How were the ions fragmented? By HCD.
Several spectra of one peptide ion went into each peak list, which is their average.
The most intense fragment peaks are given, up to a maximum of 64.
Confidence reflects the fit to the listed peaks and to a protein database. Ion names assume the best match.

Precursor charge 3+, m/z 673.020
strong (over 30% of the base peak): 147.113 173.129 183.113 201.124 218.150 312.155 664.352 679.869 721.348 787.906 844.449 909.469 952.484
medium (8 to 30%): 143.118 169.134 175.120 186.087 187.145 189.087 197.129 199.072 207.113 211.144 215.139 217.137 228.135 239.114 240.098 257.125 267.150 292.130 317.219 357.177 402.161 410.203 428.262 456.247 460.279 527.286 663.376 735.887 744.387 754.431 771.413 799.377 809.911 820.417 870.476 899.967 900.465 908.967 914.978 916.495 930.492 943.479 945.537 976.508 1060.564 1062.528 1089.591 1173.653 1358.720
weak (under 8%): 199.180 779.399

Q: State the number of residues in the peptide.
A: 18 amino acid residues.

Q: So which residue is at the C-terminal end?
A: The residue is lysine (K).

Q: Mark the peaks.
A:
- y_1 +K, 147.113
- y_2 +A, 218.150
- y_3 +V, 317.219
- y_4 +E(+14.02), 460.279
- y_8, 945.537
- y_9 +D, 1060.564
- y_10 +I, 1173.653
- y_12 +GQ, 1358.720
- y_12^2, 679.869
- y_13^2 +E, 744.387
- y_14^2 +S, 787.906
- y_15^2 +L, 844.449
- y_16^2 +E, 908.967
- y_17^2 +S, 952.484
- b_2 +IS, 201.124
- b_14^2, 779.399
- b_16^2 +E(+14.02)V, 900.465
- y_16-H2O^2, 899.967
- y_17-H2O^2, 943.479
- b_2-H2O, 183.113
- b_3-H2O, 312.155
- a_2, 173.129
- GQ internal, 186.087
- TL-CO internal, 187.145
- TL-H2O internal, 197.129
- TL internal, 215.139
- QID internal, 357.177
- SEGQ internal, 402.161
- y_16^2+i, 909.469

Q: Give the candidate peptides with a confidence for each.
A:
- ISELSEGQIDTLRDE(+14.02)VAK, 85%
- ISELSEGQIDTLRD(+14.02)EVAK, 10%